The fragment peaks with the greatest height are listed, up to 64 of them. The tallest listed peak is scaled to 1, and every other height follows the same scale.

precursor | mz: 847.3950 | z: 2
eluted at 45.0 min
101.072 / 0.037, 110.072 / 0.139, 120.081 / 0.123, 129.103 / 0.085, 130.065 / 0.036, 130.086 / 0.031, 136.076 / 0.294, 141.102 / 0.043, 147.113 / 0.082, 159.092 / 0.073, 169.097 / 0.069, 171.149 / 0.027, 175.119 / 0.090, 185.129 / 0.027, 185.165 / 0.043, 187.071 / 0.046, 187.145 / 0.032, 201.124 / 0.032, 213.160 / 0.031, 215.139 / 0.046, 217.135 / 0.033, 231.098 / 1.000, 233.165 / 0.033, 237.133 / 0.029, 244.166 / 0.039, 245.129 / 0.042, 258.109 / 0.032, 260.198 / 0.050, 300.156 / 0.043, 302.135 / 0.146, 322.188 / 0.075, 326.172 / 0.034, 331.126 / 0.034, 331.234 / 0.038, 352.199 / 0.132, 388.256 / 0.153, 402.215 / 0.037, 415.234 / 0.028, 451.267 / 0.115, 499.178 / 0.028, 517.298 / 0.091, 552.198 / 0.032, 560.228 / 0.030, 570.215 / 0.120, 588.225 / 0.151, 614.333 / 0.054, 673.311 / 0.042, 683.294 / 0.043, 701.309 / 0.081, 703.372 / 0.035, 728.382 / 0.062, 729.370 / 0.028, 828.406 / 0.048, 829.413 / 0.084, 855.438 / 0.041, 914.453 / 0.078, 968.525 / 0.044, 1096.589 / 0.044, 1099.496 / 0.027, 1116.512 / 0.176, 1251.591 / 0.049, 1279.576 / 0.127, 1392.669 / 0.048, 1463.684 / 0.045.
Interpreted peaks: imm H (110.072) | imm Y (136.076) | AP-CO internal (141.102) | imm W (159.092) | AP internal (169.097) | IA internal (185.129) | a2 (187.145) | b2 (215.139) | y2 (231.098) | HV internal (237.133) | y3 (302.135) | b3 (352.199) | b4 (451.267) | b5 (614.333) | b7 (914.453) | b9-NH3 (1099.496) | b9 (1116.512) | b10 (1279.576) | b11 (1392.669) | b12 (1463.684)
Suggested sequence: TLHVYNWSDYIAPD
ID confidence: secure, 99%
Formula: C79H108N18O24; Precursor error: -1.7 ppm; Bond coverage: 9 of 13; Specificity: one end was not made by the enzyme; Order not fixed by the main ion series: T1-L2, N6-W7, S8-D9, P13-D14

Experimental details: The protease here was trypsin. MS/MS acquired on Q Exactive.